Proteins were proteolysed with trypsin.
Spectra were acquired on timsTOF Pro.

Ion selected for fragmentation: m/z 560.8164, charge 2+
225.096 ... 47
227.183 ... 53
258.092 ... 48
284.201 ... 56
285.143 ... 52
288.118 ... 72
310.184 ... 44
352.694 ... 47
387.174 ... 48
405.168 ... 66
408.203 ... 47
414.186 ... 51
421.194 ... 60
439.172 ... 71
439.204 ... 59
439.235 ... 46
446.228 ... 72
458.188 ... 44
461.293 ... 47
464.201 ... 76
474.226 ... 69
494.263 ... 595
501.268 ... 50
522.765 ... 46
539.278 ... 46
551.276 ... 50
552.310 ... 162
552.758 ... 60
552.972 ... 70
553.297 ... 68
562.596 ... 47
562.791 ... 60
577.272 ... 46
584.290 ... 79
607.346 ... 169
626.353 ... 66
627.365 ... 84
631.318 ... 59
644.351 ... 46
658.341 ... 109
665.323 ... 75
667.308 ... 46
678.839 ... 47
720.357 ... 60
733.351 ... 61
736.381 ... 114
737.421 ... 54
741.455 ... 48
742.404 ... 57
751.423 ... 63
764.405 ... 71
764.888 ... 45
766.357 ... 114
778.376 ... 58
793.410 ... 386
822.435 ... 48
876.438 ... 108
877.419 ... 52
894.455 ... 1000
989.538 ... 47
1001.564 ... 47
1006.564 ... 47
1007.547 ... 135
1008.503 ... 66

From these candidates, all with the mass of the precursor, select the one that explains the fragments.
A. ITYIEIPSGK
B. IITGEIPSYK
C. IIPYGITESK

The peptide is IITGEIPSYK (B). The number of matched b and y ions is 1 for A, 7 for B and 2 for C.

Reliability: 99%
Fragment matches: {"y_4": 494.263, "y_5": 607.346, "y_6": 736.381, "y_7": 793.410, "y_8": 894.455, "y_9": 1007.547, "b_6": 627.365, "y_8-18": 876.438, "y_8-17": 877.419, "y_9-18": 989.538, "p-17^2": 552.310, "internal-TGE": 288.118}